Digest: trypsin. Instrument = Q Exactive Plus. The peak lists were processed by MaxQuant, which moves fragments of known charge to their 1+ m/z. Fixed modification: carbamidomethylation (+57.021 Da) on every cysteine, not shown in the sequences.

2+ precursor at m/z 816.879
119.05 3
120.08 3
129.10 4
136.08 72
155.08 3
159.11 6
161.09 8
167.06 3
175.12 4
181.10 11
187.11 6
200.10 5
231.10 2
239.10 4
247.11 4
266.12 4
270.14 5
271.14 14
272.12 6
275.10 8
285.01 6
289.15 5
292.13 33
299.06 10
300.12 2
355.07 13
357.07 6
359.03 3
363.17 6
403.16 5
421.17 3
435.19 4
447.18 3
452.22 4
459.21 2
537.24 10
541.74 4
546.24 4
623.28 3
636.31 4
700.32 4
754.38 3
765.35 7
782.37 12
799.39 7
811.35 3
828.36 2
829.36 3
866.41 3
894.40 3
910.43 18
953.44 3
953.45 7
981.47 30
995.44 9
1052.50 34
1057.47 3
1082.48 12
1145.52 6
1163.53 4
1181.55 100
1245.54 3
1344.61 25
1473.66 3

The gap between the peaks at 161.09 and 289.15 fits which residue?
The distance between the peaks is 128.06, which fits the residue mass of glutamine (Q), 128.06.

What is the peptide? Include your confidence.
VSTEEVHQAAEYQAA (prob. 0.99)

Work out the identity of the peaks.
161.09 = y2 +AA, 289.15 = y3 +Q, 452.22 = y4 +Y, 187.11 = b2 +VS, 546.24 = b5 +TEE, 782.37 = b7 +VH, 910.43 = b8 +Q, 981.47 = b9 +A, 1052.50 = b10 +A, 1181.55 = b11 +E, 1344.61 = b12 +Y, 271.14 = y3-H2O, 272.12 = y3-NH3, 435.19 = y4-NH3, 270.14 = b3-H2O, 1163.53 = b11-H2O, 159.11 = a2, 754.38 = a7, 200.10 = int. QA, 231.10 = int. TE, 266.12 = int. HQ, 292.13 = int. YQ, 363.17 = int. YQA, 403.16 = int. EYQ-H2O, 421.17 = int. EYQ, 447.18 = int. STEE, 459.21 = int. TEEV, 136.08 = immonium Y